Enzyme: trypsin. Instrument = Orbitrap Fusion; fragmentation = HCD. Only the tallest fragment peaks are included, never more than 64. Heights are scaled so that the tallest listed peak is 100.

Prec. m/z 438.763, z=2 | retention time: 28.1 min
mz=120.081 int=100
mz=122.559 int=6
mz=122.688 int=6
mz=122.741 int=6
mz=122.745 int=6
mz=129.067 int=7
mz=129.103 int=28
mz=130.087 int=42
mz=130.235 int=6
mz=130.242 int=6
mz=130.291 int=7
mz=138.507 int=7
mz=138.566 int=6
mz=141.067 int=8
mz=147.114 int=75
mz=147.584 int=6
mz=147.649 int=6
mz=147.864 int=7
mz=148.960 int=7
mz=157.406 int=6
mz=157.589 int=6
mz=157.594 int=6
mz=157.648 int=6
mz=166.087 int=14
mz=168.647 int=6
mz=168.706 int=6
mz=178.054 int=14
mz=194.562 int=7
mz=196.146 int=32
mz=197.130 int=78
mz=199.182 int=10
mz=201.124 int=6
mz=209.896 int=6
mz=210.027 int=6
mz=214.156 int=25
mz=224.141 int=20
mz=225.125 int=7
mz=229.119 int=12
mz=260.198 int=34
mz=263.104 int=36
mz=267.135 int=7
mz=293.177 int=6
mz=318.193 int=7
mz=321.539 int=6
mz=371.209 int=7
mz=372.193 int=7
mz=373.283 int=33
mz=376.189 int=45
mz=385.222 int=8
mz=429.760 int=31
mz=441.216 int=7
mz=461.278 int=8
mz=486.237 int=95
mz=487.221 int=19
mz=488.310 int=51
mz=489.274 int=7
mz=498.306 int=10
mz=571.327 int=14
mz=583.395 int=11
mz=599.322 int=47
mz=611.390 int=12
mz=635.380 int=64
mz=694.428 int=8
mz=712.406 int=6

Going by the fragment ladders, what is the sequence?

With m/z 438.763 and charge 2+, the precursor has a neutral mass of 875.511 Da.

y ladder, read from the C-terminal end, beginning with water plus a proton (19.018):
y1 147.114: +128.096 = K
y2 260.198: +113.084 = L/I
y3 373.283: +113.085 = L/I
y4 488.310: +115.027 = D
y5 635.380: +147.070 = F
The last y ion falls 241.14 short of MH+, which corresponds to possibly L/I + Q

Partial sequence: {241.14}FDLLK. I and L are not distinguished.

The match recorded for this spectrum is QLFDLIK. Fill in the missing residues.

241.14: QL, 241.143 by calculation
Its calculated mass is 875.512 Da, and the precursor gives 875.511.

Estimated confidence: 0.98
Explained peaks: y1 +K at 147.114, y2 +I at 260.198, y3 +L at 373.283, y4 +D at 488.310, y5 +F at 635.380, y5^2+ at 318.193, y1-H2O at 129.103, y1-NH3 at 130.087, b2-H2O at 224.141, b2-NH3 at 225.125, b3-H2O at 371.209, b3-NH3 at 372.193, b4-H2O at 486.237, b4-NH3 at 487.221, b5-H2O at 599.322, b6-H2O at 712.406, a2 at 214.156, precursor-H2O^2+ at 429.760, int. DL-CO at 201.124, int. DL at 229.119, int. FD at 263.104, int. LFD at 376.189, int. LFDL at 489.274, immonium F at 120.081